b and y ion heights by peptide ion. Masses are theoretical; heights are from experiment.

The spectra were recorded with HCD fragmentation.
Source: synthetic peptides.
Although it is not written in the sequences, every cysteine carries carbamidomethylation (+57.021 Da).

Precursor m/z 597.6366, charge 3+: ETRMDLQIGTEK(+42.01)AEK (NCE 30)
<147.113, 7>[y1] <276.155, 4>[y2] <317.137, 3>[b5++] <347.193, 9>[y3] <373.679, 4>[b6++] <374.198, 4>[y6++] <387.199, 2>[b3] <402.709, 1>[y7++] <437.708, 11>[b7++] <459.251, 5>[y8++]
<494.250, 1>[b8++] <517.298, 11>[y4] <633.266, 27>[b5] <646.341, 14>[y5] <722.859, 3>[b12++] <746.350, 35>[b6] <747.388, 26>[y6] <804.410, 100>[y7] <874.409, 77>[b7] <917.494, 35>[y8]
<987.493, 6>[b8] <1044.514, 2>[b9]

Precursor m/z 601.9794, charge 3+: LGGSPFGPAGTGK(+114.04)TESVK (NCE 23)
<147.113, 2>[y1] <171.113, 9>[b2] <228.134, 5>[b3] <315.166, 17>[b4] <333.213, 1>[y3] <431.735, 2>[y7++] <482.259, 2>[y8++] <510.770, 3>[y9++] <559.287, 2>[b6] <563.304, 3>[y5]
<594.815, 6>[y11++] <616.309, 2>[b7] <623.325, 12>[y12++] <696.859, 5>[y13++] <736.362, 7>[b15++] <745.386, 100>[y14++] <779.878, 1>[b16++] <784.399, 1>[b9] <788.902, 9>[y15++] <817.413, 27>[y16++]
<845.923, 49>[y17++] <862.463, 4>[y7] <963.511, 2>[y8] <1020.532, 3>[y9] <1188.622, 2>[y11] <1245.643, 1>[y12]

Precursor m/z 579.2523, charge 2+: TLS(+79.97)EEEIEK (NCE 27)
<147.113, 25>[y1] <215.139, 50>[b2] <276.155, 13>[y2] <389.239, 14>[y3] <518.282, 11>[y4] <528.728, 7>[y8++] <647.325, 19>[y5] <776.367, 15>[y6] <943.366, 100>[y7]

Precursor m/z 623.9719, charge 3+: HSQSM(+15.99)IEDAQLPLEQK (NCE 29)
<147.113, 7>[y1] <225.098, 2>[b2] <275.171, 8>[y2] <294.116, 7>[b5++] <307.679, 15>[y5++] <350.658, 5>[b6++] <353.157, 2>[b3] <364.221, 5>[y6++] <404.214, 7>[y3] <415.179, 9>[b7++]
<440.189, 5>[b4] <472.693, 14>[b8++] <508.211, 12>[b9++] <517.298, 5>[y4] <572.240, 2>[b10++] <587.224, 40>[b5] <614.351, 100>[y5] <628.782, 6>[b11++] <700.308, 32>[b6] <727.435, 29>[y6]
<829.351, 11>[b7] <855.493, 10>[y7] <926.531, 6>[y8] <944.378, 20>[b8] <1015.415, 10>[b9] <1041.557, 13>[y9] <1143.474, 17>[b10] <1170.600, 3>[y10] <1256.558, 5>[b11]

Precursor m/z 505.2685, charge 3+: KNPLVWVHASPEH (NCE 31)
<156.077, 77>[y1] <243.145, 25>[b2] <285.119, 5>[y2] <339.154, 39>[y6++] <382.172, 35>[y3] <388.688, 4>[y7++] <453.282, 7>[b4] <469.204, 25>[y4] <481.728, 11>[y8++] <487.782, 9>[b8++]
<523.301, 9>[b9++] <531.262, 25>[y9++] <540.241, 28>[y5] <552.350, 11>[b5] <566.817, 9>[b10++] <587.804, 12>[y10++] <615.343, 7>[b11++] <636.330, 100>[y11++] <677.300, 51>[y6] <679.864, 11>[b12++]
<693.352, 12>[y12++] <738.430, 12>[b6] <776.369, 18>[y7] <837.498, 11>[b7] <962.448, 30>[y8] <1061.516, 16>[y9] <1174.600, 4>[y10]

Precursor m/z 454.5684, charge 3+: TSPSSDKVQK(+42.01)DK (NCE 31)
<147.113, 14>[y1] <189.087, 29>[b2] <262.140, 8>[y2] <330.190, 1>[y5++] <394.237, 11>[y6++] <432.245, 21>[y3] <451.751, 3>[y7++] <495.267, 24>[y8++] <538.783, 91>[y9++] <560.304, 18>[y4]
<587.309, 100>[y10++] <630.825, 9>[y11++] <659.372, 19>[y5] <787.467, 10>[y6] <902.494, 3>[y7] <930.453, 2>[b9] <989.526, 10>[y8] <1076.558, 10>[y9]

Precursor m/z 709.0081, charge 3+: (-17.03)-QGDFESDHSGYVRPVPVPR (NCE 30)
<169.061, 1>[b2] <175.119, 6>[y1] <272.172, 4>[y2] <284.088, 9>[b3] <410.761, 6>[y7++] <431.156, 18>[b4] <460.295, 5>[y8++] <468.293, 10>[y4] <541.827, 5>[y9++] <560.199, 9>[b5]
<570.338, 26>[y10++] <613.854, 57>[y11++] <647.231, 2>[b6] <664.414, 23>[y6] <682.383, 77>[y12++] <731.305, 10>[b13++] <739.897, 37>[y13++] <783.413, 100>[y14++] <829.366, 4>[b15++] <847.934, 28>[y15++]
<899.317, 5>[b8] <921.468, 2>[y16++] <927.426, 6>[b17++] <986.349, 3>[b9] <1043.370, 1>[b10] <1206.433, 2>[b11] <1305.502, 1>[b12]

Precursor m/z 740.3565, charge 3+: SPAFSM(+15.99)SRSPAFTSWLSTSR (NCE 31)
<175.119, 16>[y1] <185.092, 86>[b2] <256.129, 93>[b3] <262.151, 5>[y2] <363.199, 9>[y3] <375.201, 26>[y6++] <403.198, 19>[b4] <440.703, 7>[b8++] <450.231, 65>[y4] <484.219, 6>[b9++]
<490.230, 4>[b5] <532.745, 2>[b10++] <563.315, 68>[y5] <568.264, 21>[b11++] <626.820, 4>[y11++] <641.798, 9>[b12++] <692.322, 10>[b13++] <735.838, 3>[b14++] <748.386, 8>[y13++] <749.394, 51>[y6]
<791.902, 20>[y14++] <836.426, 66>[y7] <865.420, 20>[y15++] <880.398, 13>[b8] <885.419, 2>[b16++] <908.936, 100>[y16++] <928.935, 3>[b17++] <937.474, 52>[y8] <967.430, 10>[b9] <982.470, 95>[y17++]
<1017.989, 79>[y18++] <1022.975, 3>[b19++] <1066.515, 7>[y19++] <1084.542, 23>[y9] <1135.520, 12>[b11] <1155.579, 6>[y10] <1252.632, 10>[y11] <1282.589, 6>[b12] <1339.664, 7>[y12] <1383.636, 5>[b13]
<1470.668, 4>[b14]

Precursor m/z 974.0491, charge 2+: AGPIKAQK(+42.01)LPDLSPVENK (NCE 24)
<226.119, 6>[b3] <261.156, 12>[y2] <339.203, 23>[b4] <467.298, 8>[b5] <538.335, 12>[b6] <586.320, 42>[y5] <666.393, 9>[b7] <673.352, 22>[y6] <786.436, 32>[y7] <804.951, 29>[y14++]
<836.499, 24>[b8] <910.020, 23>[y16++] <949.583, 100>[b9] <998.515, 86>[y9] <1111.599, 24>[y10] <1161.663, 31>[b11] <1274.747, 23>[b12] <1281.705, 10>[y11] <1361.779, 38>[b13] <1409.763, 12>[y12]
<1480.801, 27>[y13]

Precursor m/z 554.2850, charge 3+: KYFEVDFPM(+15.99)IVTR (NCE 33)
<175.119, 8>[y1] <276.167, 9>[y2] <292.166, 3>[b2] <366.707, 100>[y6++] <375.235, 26>[y3] <439.234, 4>[b3] <440.241, 5>[y7++] <488.319, 40>[y4] <513.750, 1>[b8++] <568.277, 7>[b4]
<635.354, 19>[y5] <667.345, 7>[b5] <732.407, 25>[y6] <782.372, 28>[b6] <879.476, 1>[y7] <929.440, 16>[b7] <994.503, 1>[y8]

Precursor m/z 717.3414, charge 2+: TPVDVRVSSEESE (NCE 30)
<148.060, 41>[y1] <199.108, 35>[b2] <235.092, 100>[y2] <298.176, 22>[b3] <364.135, 10>[y3] <413.203, 21>[b4] <427.740, 3>[b8++] <471.256, 3>[b9++] <493.178, 2>[y4] <512.271, 4>[b5]
<535.777, 25>[b10++] <580.210, 5>[y5] <600.299, 66>[b11++] <618.291, 3>[y11++] <643.815, 33>[b12++] <666.818, 51>[y12++] <668.373, 12>[b6] <766.310, 3>[y7] <767.441, 12>[b7] <854.473, 20>[b8]
<922.411, 16>[y8] <941.505, 12>[b9] <1021.480, 26>[y9] <1070.548, 31>[b10] <1136.507, 56>[y10] <1199.590, 53>[b11] <1235.575, 38>[y11] <1286.622, 13>[b12] <1332.628, 7>[y12]

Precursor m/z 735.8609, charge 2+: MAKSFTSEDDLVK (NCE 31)
<147.113, 95>[y1] <203.085, 6>[b2] <246.181, 52>[y2] <331.180, 35>[b3] <359.265, 40>[y3] <418.212, 14>[b4] <474.292, 42>[y4] <556.732, 14>[b10++] <565.280, 24>[b5] <589.319, 69>[y5]
<666.328, 19>[b6] <718.362, 28>[y6] <753.360, 9>[b7] <805.394, 50>[y7] <882.403, 10>[b8] <906.441, 87>[y8] <997.430, 23>[b9] <1053.510, 57>[y9] <1112.456, 100>[b10] <1140.542, 87>[y10]
<1225.541, 59>[b11] <1324.609, 34>[b12]

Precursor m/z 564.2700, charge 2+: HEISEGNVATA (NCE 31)
<191.103, 40>[y2] <262.140, 3>[y3] <267.109, 15>[b2] <327.148, 4>[b6++] <380.193, 10>[b3] <384.170, 7>[b7++] <433.704, 16>[b8++] <467.225, 4>[b4] <519.746, 4>[b10++] <596.267, 12>[b5]
<653.289, 9>[b6] <767.332, 100>[b7] <866.400, 36>[b8] <937.437, 28>[b9]

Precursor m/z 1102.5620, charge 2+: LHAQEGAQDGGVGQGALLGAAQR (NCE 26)
<175.119, 16>[y1] <251.150, 48>[b2] <303.178, 8>[y2] <322.187, 38>[b3] <374.215, 21>[y3] <445.252, 7>[y4] <450.246, 20>[b4] <502.273, 58>[y5] <579.289, 49>[b5] <615.357, 31>[y6]
<636.310, 5>[b6] <707.347, 27>[b7] <728.441, 18>[y7] <799.478, 5>[y8] <835.406, 32>[b8] <856.500, 30>[y9] <941.972, 8>[y20++] <950.433, 72>[b9] <977.490, 46>[y21++] <984.559, 7>[y10]
<1007.454, 7>[b10] <1041.580, 67>[y11] <1046.020, 53>[y22++] <1064.476, 4>[b11] <1163.544, 39>[b12] <1197.670, 16>[y13] <1254.691, 100>[y14] <1348.624, 16>[b14] <1369.718, 46>[y15] <1476.683, 5>[b16]
<1497.777, 20>[y16] <1568.814, 8>[y17] <1589.767, 21>[b17] <1625.835, 42>[y18] <1702.851, 20>[b18] <1754.878, 29>[y19] <1759.872, 6>[b19] <1830.909, 5>[b20] <1882.937, 15>[y20] <1953.974, 23>[y21]